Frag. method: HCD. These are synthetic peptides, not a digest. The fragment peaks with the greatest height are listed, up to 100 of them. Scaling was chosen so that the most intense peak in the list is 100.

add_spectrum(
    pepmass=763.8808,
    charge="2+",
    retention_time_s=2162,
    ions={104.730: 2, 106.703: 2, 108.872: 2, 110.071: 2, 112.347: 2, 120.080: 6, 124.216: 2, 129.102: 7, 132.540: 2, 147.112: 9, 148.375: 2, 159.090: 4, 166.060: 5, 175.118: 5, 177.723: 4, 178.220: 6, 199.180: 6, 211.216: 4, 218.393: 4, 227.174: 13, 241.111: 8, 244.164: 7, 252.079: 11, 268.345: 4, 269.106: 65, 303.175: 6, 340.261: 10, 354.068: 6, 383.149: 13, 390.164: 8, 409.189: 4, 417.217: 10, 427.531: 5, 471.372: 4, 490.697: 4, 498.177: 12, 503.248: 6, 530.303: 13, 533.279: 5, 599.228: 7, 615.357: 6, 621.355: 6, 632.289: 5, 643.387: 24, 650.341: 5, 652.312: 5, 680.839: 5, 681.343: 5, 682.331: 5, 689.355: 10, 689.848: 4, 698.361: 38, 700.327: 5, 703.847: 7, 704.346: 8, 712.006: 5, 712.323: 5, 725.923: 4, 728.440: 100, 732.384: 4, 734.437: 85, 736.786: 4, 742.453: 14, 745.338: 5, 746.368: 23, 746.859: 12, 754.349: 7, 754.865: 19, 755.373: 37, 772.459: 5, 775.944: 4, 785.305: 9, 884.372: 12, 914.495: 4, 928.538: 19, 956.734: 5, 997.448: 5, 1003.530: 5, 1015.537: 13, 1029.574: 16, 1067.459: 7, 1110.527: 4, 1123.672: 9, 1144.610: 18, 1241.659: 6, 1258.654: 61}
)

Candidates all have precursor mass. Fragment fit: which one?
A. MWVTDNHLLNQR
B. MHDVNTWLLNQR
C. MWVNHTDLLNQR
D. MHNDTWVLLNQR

(D)

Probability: 99%
Ion assignments: b2 = 269.106; y10 = 1258.654; y11++ = 698.361; parent-NH3++ = 755.373; y5 = 643.387; y7 = 928.538; parent-H2O++ = 754.865; y9 = 1144.610; y8 = 1029.574; y6 = 742.453; int LL = 227.174; y4 = 530.303; b3 = 383.149; b4 = 498.177; b7 = 884.372; y3 = 417.217; y11-H2O++ = 689.355; b6 = 785.305; a2 = 241.111; b5 = 599.228; int LL-CO = 199.180; y2 = 303.175; y1 = 175.118; b8 = 997.448; b9 = 1110.527; Imm-W = 159.090; y11-NH3++ = 689.848; Imm-H = 110.071